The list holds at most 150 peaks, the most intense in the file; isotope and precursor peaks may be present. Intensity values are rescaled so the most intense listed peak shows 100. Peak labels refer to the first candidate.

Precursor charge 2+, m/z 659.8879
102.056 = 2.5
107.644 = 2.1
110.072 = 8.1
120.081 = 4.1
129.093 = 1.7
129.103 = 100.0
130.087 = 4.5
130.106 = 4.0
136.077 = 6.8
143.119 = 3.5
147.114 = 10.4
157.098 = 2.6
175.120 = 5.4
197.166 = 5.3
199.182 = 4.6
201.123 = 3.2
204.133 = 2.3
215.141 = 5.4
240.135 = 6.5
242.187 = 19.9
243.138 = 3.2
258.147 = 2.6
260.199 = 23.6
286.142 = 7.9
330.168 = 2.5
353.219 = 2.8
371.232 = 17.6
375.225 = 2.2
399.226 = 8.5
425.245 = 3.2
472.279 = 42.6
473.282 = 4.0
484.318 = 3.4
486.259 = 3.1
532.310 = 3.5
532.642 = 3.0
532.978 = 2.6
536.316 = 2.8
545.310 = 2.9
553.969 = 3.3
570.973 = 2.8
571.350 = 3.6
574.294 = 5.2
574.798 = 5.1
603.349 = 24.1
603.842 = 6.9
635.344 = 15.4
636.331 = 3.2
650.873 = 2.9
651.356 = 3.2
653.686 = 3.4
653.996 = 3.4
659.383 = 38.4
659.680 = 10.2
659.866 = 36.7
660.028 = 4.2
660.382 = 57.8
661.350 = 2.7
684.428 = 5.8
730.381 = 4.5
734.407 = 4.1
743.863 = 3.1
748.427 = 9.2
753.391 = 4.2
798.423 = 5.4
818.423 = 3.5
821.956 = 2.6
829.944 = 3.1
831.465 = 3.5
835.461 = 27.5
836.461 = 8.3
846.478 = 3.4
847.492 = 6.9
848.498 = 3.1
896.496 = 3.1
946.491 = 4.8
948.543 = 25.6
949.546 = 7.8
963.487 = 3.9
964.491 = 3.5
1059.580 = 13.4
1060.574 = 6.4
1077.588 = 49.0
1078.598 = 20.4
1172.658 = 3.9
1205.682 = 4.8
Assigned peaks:
- y1+, 147.114
- y2+, 260.199
- y3+, 375.225
- y4+, 472.279
- y5+, 635.344
- y6+, 748.427
- y7+, 835.461
- y8+, 948.543
- y9+, 1077.588
- y10+, 1205.682
- y10++, 603.349
- b2+, 242.187
- b3+, 371.232
- b4+, 484.318
- b5+, 571.350
- b6+, 684.428
- b7+, 847.492
- b9+, 1059.580
- b10+, 1172.658
- y1-H2O+, 129.103
- y1-NH3+, 130.087
- y7-NH3+, 818.423
- b3-H2O+, 353.219
- parent-H2O++, 650.873
- internal LS, 201.123
- internal KE-H2O, 240.135
- internal KE, 258.147
- internal ELS, 330.168
- imm E, 102.056
- imm Y, 136.077
- y1-H2O+ iso1, 130.106
- y4+ iso1, 473.282
- y7+ iso1, 836.461
- b7+ iso1, 848.498
- y8+ iso1, 949.546
- b9+ iso1, 1060.574
- y9+ iso1, 1078.598
Sequences that fit:
* IKELSLYPDLK, 0.99
PTMs: none
Elemental formula: C62H103N13O18
Calculated monoisotopic mass: 1317.7544 Da
Error: +5.2 ppm
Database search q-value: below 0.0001
Source protein: CoB--CoM heterodisulfide reductase 1 iron-sulfur subunit A (DEACI_0457, A0A8S0W1S7)
Precursor neutral mass: 1317.761 Da

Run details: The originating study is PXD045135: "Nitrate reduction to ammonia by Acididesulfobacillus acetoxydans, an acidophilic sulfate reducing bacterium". The origin of the sample is Acididesulfobacillus acetoxydans. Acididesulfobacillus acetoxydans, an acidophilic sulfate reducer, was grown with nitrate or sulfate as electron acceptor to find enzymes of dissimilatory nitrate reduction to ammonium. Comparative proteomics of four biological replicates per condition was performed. The sample: strain: DSM 29876; material: cells; medium: anoxic basal medium with glycerol and yeast extract; time: mid-exponential phase; treatment: nitrate as electron acceptor (20 mM nitrate). The protein sample was treated with trypsin for digestion. Precursors were fragmented using HCD; instrument: Orbitrap Exploris 480.